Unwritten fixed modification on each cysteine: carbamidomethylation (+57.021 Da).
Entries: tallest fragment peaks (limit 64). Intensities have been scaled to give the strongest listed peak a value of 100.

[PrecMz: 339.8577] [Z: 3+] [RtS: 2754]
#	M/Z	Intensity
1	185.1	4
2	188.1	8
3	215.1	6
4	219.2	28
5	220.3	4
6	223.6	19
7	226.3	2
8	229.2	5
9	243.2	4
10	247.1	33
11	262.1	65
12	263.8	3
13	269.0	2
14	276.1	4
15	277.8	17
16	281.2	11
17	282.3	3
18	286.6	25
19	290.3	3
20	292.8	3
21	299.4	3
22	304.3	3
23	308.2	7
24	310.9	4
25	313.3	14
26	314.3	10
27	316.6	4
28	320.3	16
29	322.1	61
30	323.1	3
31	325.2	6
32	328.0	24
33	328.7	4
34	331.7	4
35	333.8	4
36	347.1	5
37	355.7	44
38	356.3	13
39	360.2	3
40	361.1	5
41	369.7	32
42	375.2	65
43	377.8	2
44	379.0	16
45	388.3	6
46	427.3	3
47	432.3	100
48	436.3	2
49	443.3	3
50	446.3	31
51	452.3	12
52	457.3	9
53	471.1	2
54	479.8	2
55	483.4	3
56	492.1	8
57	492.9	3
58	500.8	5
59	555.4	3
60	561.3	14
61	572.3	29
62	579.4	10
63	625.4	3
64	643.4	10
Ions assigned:
m/z 223.6: y4++
m/z 243.2: b2
m/z 262.1: y2
m/z 277.8: b5-H2O++
m/z 281.2: y5++
m/z 286.6: b5++
m/z 313.3: b6-H2O++
m/z 322.1: b6++
m/z 331.7: y6++
m/z 356.3: b3
m/z 369.7: b7-H2O++
m/z 375.2: y3
m/z 379.0: b7++
m/z 388.3: y7++
m/z 436.3: b8++
m/z 446.3: y4
m/z 452.3: y8++
m/z 457.3: b4
m/z 561.3: y5
m/z 572.3: b5
m/z 643.4: b6
Putative peptide: NKITDAIDK (confidence 0.99)
Modified residues: none
Formula: C43H76N12O16
Calculated monoisotopic mass: 1016.5502 Da
Error: +1.0 ppm
Explained intensity: 53%
Bond coverage: 8 of 8
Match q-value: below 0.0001
Protein match: UPF0337 protein SAV1625 (SAV1625, Q99TM4)
Protein positions: 49-57
Precursor neutral mass: 1016.551 Da

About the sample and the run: organism=Staphylococcus aureus subsp. aureus str. Newman. Protein digestion was performed with trypsin. Fragmented by CID. Fragment m/z values are accurate only to about 0.5.